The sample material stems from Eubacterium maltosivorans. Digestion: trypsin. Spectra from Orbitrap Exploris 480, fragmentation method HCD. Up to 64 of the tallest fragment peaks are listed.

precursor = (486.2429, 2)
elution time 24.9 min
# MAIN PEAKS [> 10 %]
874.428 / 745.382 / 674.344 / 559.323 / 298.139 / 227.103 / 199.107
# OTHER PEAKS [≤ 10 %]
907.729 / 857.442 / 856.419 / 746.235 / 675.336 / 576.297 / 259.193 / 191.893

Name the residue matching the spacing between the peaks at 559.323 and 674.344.
The difference is 115.021, which corresponds to aspartate (D), residue mass 115.027.

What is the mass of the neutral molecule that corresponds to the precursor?
Neutral mass = 2 × (m/z − 1.00728) = 970.471 Da.

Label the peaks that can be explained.
559.323 y5
674.344 y6 +D
745.382 y7 +A
874.428 y8 +E
227.103 b2 +PE
298.139 b3 +A
856.419 y8-18
199.107 a2

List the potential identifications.
PEADAEIAR - 99%

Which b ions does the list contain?
b2 and b3.

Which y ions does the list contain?
y5, y6, y7 and y8.